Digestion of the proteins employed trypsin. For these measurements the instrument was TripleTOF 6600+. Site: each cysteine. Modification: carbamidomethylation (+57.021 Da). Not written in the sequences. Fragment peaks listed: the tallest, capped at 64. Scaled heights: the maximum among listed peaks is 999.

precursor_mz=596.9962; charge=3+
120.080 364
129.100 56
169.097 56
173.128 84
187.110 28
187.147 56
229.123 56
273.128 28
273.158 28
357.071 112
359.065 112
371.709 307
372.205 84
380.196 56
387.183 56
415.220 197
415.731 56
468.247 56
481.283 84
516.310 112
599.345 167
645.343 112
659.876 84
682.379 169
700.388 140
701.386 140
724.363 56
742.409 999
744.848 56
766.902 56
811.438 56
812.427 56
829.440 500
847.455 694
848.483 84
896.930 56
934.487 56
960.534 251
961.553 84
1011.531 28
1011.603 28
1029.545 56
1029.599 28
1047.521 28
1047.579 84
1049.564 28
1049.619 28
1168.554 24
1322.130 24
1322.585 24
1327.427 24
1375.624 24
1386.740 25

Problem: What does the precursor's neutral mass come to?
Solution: The m/z less the proton mass (1.00728), all multiplied by 3, is 1787.967 Da.

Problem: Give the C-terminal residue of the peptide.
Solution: Lysine (K).

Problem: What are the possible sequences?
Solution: KEEVITFLSPELQQK (prob. 0.99)

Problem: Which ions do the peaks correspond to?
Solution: y6 742.409; b7 847.455; y7 829.440; imm(F) 120.080; y6^2+ 371.709; b8 960.534; y7^2+ 415.220; b6-18 682.379; b5 599.345; b6 700.388; y4 516.310; b9 1047.579; y1-18 129.100; b3 387.183; b4-18 468.247; y7-18 811.438; y7-17 812.427; b9-18 1029.545; b12 1386.740